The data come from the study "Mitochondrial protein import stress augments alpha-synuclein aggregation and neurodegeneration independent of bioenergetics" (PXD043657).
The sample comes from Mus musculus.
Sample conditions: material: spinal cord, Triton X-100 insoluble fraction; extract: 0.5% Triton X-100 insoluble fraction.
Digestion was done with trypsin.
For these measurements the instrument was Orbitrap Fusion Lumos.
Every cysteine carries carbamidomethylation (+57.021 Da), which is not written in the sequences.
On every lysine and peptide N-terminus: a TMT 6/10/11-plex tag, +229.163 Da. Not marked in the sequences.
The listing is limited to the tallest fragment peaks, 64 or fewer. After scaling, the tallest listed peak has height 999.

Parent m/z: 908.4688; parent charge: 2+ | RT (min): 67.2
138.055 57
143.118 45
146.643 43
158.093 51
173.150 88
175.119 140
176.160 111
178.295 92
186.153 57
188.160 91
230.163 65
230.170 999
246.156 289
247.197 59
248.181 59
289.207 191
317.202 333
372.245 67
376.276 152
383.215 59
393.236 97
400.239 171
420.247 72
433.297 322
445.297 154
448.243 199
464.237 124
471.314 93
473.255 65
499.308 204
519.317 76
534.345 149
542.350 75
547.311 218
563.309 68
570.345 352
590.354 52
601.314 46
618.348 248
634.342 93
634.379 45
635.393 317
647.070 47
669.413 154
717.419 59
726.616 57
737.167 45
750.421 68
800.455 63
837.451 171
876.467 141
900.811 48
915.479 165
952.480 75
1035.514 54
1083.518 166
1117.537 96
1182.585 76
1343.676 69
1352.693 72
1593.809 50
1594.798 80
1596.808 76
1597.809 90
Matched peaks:
376.276 → y1 +K
433.297 → y2 +G
534.345 → y3 +T
635.393 → y4 +T
750.421 → y5 +D
837.451 → y6 +S
952.480 → y7 +D
1083.518 → y8 +M
1182.585 → y9 +V
1352.693 → y11 +VA
317.202 → b1 +S
464.237 → b2 +M[Oxidation]
563.309 → b3 +V
634.342 → b4 +A
400.239 → b2-CH4SO
499.308 → b3-CH4SO
570.345 → b4-CH4SO
669.413 → b5-CH4SO
800.455 → b6-CH4SO
915.479 → b7-CH4SO
1117.537 → b9-CH4SO
289.207 → a1
876.467 → precursor-CH4SO^2
230.170 → tag ion
Best match: SM[Oxidation]VAVMDSDTTGK
Chance of being right: 65%
Close rivals: SMVAVM[Oxidation]DSDTTGK 30%
The peaks do not settle the modification site.
Protein match: Calpain small subunit 1 (Capns1, O88456) | Location: 146-158 | Species: Mus musculus